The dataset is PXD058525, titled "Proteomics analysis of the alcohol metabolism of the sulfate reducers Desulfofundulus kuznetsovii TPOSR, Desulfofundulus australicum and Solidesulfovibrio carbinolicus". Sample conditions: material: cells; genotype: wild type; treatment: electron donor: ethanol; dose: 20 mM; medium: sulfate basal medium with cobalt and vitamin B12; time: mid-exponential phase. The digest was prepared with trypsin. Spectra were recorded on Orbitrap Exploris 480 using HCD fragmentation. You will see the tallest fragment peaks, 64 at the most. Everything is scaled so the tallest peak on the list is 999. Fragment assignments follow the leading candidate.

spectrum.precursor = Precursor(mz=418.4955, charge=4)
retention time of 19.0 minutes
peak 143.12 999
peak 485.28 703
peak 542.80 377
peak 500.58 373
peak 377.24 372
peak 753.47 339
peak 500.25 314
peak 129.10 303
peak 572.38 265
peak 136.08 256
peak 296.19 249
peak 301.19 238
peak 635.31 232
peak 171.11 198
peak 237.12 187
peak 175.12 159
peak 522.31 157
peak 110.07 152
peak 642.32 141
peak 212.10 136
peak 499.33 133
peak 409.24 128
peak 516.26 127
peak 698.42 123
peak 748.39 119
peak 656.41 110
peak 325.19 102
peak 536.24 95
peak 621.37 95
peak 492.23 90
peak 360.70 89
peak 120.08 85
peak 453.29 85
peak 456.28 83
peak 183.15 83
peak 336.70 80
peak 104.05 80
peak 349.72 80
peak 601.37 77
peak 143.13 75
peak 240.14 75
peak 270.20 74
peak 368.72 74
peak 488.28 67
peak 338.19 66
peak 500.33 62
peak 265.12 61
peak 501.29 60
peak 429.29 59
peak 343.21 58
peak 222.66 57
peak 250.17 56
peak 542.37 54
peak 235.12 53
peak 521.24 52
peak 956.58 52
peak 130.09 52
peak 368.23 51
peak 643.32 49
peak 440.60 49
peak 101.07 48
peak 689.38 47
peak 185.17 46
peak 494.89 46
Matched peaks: [(301.19, "y(3)+"), (429.29, "y(4)+"), (542.37, "y(5)+"), (656.41, "y(6)+"), (753.47, "y(7)+"), (377.24, "y(7)++"), (171.11, "b(2)+"), (129.10, "y(1)-H2O+"), (130.09, "y(1)-NH3+"), (368.72, "y(7)-NH3++"), (143.12, "a(2)+"), (325.19, "LPN internal"), (453.29, "PNLK internal"), (456.28, "KDVL internal"), (536.24, "YEKD internal"), (136.08, "immonium Y")]
Leading candidate: AVYEKDVLPNLKPGK - 0.90
Mods: none
Elemental formula: C77H127N19O22
Precursor error: +7.5 ppm
Share of listed intensity explained: 36%
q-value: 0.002
Source protein: Ketol-acid reductoisomerase (NADP(+)) (ilvC, A0A4P6I1G9)
Location: 87-101
Observed mass: 1669.953 Da